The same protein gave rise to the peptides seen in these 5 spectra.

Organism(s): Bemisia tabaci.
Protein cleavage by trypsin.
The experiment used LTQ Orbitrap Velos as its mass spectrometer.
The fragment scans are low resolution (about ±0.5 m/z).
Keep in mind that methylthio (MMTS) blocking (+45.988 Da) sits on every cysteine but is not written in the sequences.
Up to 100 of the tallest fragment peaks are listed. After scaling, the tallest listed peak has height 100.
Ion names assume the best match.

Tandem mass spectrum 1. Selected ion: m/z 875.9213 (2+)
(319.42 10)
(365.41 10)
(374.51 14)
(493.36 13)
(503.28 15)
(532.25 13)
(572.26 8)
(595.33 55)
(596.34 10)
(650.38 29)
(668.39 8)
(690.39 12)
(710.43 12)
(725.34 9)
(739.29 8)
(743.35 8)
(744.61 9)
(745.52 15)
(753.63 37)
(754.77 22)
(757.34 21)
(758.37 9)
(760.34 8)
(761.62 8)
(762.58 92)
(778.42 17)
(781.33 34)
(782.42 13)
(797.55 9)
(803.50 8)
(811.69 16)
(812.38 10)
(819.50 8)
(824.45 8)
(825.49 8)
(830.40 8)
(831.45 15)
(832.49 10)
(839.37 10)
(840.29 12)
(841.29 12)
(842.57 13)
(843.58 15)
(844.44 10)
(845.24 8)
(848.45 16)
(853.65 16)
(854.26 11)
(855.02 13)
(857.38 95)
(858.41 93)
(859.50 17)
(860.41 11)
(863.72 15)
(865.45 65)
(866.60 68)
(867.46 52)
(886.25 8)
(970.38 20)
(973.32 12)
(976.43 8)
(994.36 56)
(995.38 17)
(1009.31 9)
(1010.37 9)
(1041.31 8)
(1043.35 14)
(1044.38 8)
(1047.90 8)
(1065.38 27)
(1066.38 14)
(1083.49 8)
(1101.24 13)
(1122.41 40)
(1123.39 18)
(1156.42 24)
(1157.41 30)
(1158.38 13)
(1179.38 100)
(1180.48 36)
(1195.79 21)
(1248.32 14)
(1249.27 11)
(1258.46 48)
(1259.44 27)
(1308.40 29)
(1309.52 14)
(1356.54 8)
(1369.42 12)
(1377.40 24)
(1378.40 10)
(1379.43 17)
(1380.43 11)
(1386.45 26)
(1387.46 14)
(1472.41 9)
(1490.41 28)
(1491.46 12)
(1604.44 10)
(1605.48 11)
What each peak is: y5+ at 595.33, y5+ isotope at 596.34, y13++ at 762.58, y7+ at 781.33, y7+ isotope at 782.42, b8-NH3+ at 854.26, prec-H2O++ at 866.60, b9+ at 970.38, b10+ at 1041.31, y9+ at 1043.35, y9+ isotope at 1044.38, b11+ at 1156.42, y10+ at 1157.41, y10+ isotope at 1158.38, y11+ at 1258.46, y11+ isotope at 1259.44, b13+ at 1356.54, y12+ at 1386.45, y12+ isotope at 1387.46
Candidates:
1. GAVHQTNYVADSLGYR | 99%

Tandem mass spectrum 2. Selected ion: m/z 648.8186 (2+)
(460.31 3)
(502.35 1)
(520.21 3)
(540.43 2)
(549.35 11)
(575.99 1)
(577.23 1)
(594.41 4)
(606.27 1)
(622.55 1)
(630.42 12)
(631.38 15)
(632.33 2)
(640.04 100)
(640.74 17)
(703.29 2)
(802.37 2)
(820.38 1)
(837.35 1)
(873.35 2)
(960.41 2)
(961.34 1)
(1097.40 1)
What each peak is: y5+ at 460.31, y11-H2O++ at 540.43, y11++ at 549.35, b6+ at 594.41, prec-H2O++ at 640.04, prec-NH3++ at 640.74, y7+ at 703.29, b8+ at 837.35, y10+ at 960.41
Candidates:
1. QAHSAVQDAAGNK | 99%

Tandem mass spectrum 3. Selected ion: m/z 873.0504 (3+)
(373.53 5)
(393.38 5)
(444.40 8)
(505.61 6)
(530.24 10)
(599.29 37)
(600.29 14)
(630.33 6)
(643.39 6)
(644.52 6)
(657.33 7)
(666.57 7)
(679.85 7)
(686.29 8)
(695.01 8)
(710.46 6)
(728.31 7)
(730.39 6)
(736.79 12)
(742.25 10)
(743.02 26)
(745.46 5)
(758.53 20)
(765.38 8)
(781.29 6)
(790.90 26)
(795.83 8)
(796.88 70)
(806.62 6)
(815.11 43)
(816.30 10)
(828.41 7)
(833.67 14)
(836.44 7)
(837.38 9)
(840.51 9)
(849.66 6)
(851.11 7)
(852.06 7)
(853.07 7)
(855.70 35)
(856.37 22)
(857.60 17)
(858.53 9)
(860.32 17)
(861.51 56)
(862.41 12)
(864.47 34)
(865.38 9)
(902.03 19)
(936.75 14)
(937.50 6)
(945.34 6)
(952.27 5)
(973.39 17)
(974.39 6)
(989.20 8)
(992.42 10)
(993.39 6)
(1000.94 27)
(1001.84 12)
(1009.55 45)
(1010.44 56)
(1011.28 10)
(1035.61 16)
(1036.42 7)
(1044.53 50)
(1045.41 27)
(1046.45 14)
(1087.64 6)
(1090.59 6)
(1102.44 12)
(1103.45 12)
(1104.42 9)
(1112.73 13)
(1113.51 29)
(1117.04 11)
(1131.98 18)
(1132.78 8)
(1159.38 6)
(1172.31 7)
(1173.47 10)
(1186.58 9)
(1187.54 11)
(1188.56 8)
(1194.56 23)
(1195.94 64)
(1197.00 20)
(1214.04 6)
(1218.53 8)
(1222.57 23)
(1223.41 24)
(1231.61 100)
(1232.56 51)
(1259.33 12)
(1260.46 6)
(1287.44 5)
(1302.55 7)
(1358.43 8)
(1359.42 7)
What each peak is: b4+ at 530.24, y5+ at 599.29, y11++ at 630.33, b11++ at 644.52, b12++ at 679.85, b6+ at 745.46, y14++ at 758.53, y21+++ at 796.88, y15++ at 815.11, b15++ or y22-H2O+++ at 833.67, b7+ at 860.32, b16++ at 902.03, b17++ at 945.34, y18++ or b18-H2O++ at 1000.94, y9+ at 1009.55, y19++ at 1044.53, b9+ at 1102.44, b20++ at 1131.98, b10+ at 1159.38, y21++ at 1194.56, b21++ at 1195.94, b22-H2O++ at 1222.57, b22++ at 1231.61, b11+ at 1287.44
Candidates:
1. TQYHSQDELGQASYGHSEPFQAH | 99%

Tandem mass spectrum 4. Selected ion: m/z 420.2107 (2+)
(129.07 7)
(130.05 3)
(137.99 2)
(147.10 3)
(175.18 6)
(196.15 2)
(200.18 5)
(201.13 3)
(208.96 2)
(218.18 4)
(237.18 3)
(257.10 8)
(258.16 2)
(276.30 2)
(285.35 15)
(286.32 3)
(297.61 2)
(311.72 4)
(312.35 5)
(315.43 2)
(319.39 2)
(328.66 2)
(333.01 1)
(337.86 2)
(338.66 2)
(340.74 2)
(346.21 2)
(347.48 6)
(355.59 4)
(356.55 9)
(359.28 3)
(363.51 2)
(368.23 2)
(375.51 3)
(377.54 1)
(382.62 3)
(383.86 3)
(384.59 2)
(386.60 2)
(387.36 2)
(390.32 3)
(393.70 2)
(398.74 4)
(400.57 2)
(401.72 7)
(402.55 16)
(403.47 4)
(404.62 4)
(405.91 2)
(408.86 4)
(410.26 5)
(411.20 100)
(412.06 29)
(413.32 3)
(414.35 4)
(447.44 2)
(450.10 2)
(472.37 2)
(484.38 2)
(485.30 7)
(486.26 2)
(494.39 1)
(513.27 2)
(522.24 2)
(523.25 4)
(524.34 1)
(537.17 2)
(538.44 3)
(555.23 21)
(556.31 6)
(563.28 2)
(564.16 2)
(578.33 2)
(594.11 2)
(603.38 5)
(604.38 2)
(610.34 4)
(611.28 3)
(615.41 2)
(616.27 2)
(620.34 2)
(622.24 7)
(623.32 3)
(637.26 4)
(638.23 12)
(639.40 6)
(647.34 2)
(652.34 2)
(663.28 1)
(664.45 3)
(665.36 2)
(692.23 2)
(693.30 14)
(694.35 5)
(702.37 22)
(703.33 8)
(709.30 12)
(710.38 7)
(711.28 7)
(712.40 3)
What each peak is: y1+ at 147.10, y2+ at 218.18, a2+ at 257.10, b2+ at 285.35, prec-H2O++ at 411.20, b4+ at 485.30, b4+ isotope at 486.26, y5+ at 555.23, y5+ isotope at 556.31, b5+ at 622.24, b5+ isotope at 623.32, b6+ at 693.30, b6+ isotope at 694.35, y6+ at 702.37, y6+ isotope at 703.33
Candidates:
1. HFAEHAK | 99%

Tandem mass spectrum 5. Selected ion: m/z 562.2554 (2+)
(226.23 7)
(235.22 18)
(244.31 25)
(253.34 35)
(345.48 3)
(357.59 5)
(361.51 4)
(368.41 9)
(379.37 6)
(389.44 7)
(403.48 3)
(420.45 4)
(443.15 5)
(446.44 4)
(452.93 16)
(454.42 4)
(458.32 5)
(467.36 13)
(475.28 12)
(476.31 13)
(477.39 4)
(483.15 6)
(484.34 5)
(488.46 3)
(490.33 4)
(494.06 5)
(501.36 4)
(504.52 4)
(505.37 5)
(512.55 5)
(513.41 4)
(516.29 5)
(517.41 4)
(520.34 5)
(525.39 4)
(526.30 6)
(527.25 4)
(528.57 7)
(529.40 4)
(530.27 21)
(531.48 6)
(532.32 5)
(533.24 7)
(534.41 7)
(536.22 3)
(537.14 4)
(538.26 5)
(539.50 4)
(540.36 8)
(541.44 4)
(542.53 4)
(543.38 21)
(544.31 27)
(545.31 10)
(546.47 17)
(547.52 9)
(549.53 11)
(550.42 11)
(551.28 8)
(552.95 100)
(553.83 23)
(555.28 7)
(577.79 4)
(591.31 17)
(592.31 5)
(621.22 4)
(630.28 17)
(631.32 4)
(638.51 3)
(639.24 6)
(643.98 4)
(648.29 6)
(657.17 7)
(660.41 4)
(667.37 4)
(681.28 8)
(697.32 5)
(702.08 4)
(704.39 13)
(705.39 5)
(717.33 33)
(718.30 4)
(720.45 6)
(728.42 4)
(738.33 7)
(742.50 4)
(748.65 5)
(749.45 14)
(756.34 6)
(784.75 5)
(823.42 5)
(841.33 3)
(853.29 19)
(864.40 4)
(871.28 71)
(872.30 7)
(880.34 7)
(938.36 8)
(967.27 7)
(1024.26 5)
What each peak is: b3-H2O+ at 226.23, y2-H2O+ at 235.22, b3+ at 244.31, y2+ at 253.34, y3+ at 368.41, a4+ at 379.37, y4+ at 467.36, y8-H2O++ at 475.28, b5-H2O+ at 476.31, b5-H2O+ isotope at 477.39, prec-H2O++ at 552.95, y5+ at 630.28, y5+ isotope at 631.32, y6+ at 717.33, y6+ isotope at 718.30, b8+ at 871.28, b8+ isotope at 872.30
Candidates:
1. VGSYSYVDPH | 99%

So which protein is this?
Cuticle protein (BEMITA_LOCUS7661, A0A9P0ACN5).

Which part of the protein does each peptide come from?
TQYHSQDELGQASYGHSEPFQAH (78-100), QAHSAVQDAAGNK (98-110), VGSYSYVDPH (111-120), GAVHQTNYVADSLGYR (121-136), HFAEHAK (263-269).

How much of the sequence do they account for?
The protein has 514 residues and they cover 66 of them (13%).